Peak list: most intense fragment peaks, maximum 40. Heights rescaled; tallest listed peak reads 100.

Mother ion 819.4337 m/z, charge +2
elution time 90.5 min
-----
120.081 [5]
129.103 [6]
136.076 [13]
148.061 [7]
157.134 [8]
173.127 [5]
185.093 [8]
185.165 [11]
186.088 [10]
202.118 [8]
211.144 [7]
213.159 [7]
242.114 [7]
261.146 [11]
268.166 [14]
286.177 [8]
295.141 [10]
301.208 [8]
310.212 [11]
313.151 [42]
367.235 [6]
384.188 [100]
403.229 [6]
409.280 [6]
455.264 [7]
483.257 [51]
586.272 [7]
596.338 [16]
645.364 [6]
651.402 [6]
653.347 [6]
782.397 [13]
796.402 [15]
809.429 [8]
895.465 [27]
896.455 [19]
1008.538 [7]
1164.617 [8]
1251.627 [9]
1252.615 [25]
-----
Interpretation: (fo)-VGQAVLEEDPLVVIE (high, 90%)
Modifications: formylation on the N-terminus
Precursor error: -1.9 ppm
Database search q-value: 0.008
Species: Segatella baroniae
Precursor neutral mass: 1636.853 Da
Stretches of unproven order: V1-G2, E7-V13
Interpreted peaks:
mz,ion
148.061,y1
185.093,b2
185.165,internal VL-CO
186.088,internal GQ
211.144,internal PL
213.159,internal VL
261.146,y2
295.141,b3-H2O
310.212,internal PLV
313.151,b3
384.188,b4
409.280,internal PLVV
455.264,a5
483.257,b5
596.338,b6
651.402,y6-H2O

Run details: The sample originates from Segatella baroniae B14. Experimental condition: strain: B14; material: cells; medium: M2-B. Protease for the digest: trypsin. Which instrument and fragmentation? Q Exactive HF and HCD.